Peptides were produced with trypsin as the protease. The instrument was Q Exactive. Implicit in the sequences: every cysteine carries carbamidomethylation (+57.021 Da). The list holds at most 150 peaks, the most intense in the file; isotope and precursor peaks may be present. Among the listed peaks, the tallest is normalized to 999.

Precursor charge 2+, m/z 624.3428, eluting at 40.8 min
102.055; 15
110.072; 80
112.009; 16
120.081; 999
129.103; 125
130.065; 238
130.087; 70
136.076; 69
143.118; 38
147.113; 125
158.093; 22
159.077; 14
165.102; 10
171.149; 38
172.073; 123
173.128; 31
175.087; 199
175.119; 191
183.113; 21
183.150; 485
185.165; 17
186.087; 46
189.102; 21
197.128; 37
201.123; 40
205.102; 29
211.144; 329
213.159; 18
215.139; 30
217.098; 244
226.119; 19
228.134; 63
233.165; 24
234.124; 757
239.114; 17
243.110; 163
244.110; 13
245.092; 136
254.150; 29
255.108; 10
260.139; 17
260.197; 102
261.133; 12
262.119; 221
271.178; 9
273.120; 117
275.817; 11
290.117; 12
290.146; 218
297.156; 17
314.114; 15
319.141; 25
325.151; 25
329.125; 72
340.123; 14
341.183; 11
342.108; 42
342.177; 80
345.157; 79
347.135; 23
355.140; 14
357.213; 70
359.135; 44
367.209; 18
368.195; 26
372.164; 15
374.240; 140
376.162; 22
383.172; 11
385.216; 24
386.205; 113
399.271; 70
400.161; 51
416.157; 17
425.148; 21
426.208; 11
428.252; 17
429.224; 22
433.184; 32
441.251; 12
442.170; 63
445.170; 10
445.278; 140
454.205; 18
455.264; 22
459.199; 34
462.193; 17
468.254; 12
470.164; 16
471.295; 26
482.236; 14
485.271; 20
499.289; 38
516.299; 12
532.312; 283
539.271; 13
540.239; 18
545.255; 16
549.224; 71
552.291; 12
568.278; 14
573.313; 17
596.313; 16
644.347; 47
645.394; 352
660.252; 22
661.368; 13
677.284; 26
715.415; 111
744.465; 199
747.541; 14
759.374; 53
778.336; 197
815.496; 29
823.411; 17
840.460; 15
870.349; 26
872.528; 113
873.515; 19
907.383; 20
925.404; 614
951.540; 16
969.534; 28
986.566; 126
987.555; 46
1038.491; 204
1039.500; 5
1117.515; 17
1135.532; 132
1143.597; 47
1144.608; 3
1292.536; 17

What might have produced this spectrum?
NFNGAVLSANIK
Confidence: very high

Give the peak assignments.
immonium F 120.081, a2 234.124, y6 645.394, y5 532.312, b2 262.119, y7 744.465, int(NGA) 243.110, y4 445.278, y3 374.240, b2-NH3 245.092, y10 986.566, y1 147.113, y1-H2O 129.103, int(NG) 172.073, int(SAN) 273.120, y9 872.528, int(LSAN) 386.205, y2 260.197, int(NGAV) 342.177, y1-NH3 130.087, y3-NH3 357.213, int(NI) 228.134, int(AN) 186.087, b3-NH3 359.135, int(LS) 201.123, b4 433.184, int(LS-CO) 173.128, y8 815.496, y10-NH3 969.534, int(FNG) 319.141, int(AN-CO) 158.093, b3 376.162, int(LS-H2O) 183.113, y10-NH3++ 485.271, int(VL) 213.159, y4-NH3 428.252, int(VL-CO) 185.165, b4-NH3 416.157, int(SA) 159.077, b2-H2O 244.110, int(SAN-H2O) 255.108
Looks chimeric with: IPIFTQSGDDR, charge 2, m/z 624.82; its peaks: y1 175.119, b2 211.144, y2 290.146, y4 462.193, b4 471.295, y5 549.224, y6 677.284, y7 778.336, y8 925.404, y9 1038.491, y10 1135.532